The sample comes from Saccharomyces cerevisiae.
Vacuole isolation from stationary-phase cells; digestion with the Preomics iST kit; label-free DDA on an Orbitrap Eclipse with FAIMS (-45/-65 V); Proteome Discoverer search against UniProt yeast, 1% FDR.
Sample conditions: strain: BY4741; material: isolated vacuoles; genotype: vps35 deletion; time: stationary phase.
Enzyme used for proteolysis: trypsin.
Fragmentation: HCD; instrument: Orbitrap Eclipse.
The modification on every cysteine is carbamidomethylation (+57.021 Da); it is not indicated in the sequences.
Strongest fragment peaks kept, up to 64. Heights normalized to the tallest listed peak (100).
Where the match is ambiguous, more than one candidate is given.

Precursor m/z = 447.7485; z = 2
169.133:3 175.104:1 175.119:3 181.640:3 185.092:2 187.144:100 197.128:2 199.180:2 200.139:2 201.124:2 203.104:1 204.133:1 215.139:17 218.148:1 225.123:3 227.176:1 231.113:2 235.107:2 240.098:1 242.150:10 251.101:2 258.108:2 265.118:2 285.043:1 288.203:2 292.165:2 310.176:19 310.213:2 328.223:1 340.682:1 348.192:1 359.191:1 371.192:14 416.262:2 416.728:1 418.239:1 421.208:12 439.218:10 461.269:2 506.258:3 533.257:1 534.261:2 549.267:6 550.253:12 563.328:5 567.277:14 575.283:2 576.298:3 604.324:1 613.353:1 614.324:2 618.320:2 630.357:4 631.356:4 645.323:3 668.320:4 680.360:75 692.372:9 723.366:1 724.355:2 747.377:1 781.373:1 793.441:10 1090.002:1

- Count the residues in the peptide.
  Residues: 7.

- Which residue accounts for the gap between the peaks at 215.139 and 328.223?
  The residue mass of leucine or isoleucine (L/I) is 113.084, which matches the gap of 113.084.

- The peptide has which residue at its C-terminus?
  Lysine, i.e. K.

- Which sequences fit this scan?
  TLLQEYK (99%)

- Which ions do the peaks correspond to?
  187.144 -> a2, 197.128 -> b2-H2O, 199.180 -> internal-LL-CO, 215.139 -> b2, 227.176 -> internal-LL, 240.098 -> internal-QE-H2O, 242.150 -> internal-LQ, 258.108 -> internal-QE, 292.165 -> y2-H2O, 310.176 -> y2, 310.213 -> b3-H2O, 328.223 -> b3, 340.682 -> y5++, 371.192 -> internal-LQE, 421.208 -> y3-H2O, 439.218 -> y3, 549.267 -> y4-H2O, 550.253 -> y4-NH3, 567.277 -> y4, 680.360 -> y5, 793.441 -> y6

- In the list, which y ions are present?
  y2, y3, y4, y5 and y6.

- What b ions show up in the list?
  b2 and b3.